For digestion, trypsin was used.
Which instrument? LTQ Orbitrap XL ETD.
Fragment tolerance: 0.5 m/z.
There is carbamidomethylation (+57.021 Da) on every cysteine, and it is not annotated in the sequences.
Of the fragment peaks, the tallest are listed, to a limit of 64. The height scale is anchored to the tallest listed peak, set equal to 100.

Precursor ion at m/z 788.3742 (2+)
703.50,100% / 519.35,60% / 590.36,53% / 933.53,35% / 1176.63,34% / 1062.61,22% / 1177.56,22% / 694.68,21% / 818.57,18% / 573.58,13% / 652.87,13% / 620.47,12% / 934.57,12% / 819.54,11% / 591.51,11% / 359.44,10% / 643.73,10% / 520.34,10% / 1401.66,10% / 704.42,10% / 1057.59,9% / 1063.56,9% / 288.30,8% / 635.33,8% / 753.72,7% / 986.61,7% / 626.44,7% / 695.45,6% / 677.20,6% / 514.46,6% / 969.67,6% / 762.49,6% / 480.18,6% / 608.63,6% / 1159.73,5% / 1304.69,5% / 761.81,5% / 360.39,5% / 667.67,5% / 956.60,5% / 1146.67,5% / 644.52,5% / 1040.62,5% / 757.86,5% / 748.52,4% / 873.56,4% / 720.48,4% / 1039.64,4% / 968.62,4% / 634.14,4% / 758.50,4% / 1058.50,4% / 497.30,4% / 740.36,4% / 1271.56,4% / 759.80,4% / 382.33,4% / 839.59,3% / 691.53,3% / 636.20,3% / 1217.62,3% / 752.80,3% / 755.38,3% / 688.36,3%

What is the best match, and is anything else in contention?
GITQNEDDLACALR
Certainty: confident

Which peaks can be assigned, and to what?
288.30 = y2+, 359.44 = y3+, 382.33 = b4-H2O+, 497.30 = b5-NH3+, 514.46 = b5+, 519.35 = y4+, 520.34 = y4+ isotope, 590.36 = y5+, 591.51 = y5+ isotope, 626.44 = b6-NH3+, 652.87 = y11++, 694.68 = y12-H2O++, 703.50 = y6+, 704.42 = y6+ isotope, 740.36 = b7-H2O+, 758.50 = b7+, 818.57 = y7+, 819.54 = y7+ isotope, 873.56 = b8+, 933.53 = y8+, 934.57 = y8+ isotope, 968.62 = b9-H2O+, 986.61 = b9+, 1039.64 = b10-H2O+, 1040.62 = b10-NH3+, 1057.59 = b10+, 1058.50 = b10+ isotope, 1062.61 = y9+, 1063.56 = y9+ isotope, 1176.63 = y10+, 1177.56 = y10+ isotope, 1217.62 = b11+, 1271.56 = b12-NH3+, 1304.69 = y11+, 1401.66 = b13+

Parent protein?
D-isomer specific 2-hydroxyacid dehydrogenase-protein (TCDM_03589, V5BIV9), residues 259 to 272 (other genes whose proteins hold it: 1).

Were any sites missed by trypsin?
Zero.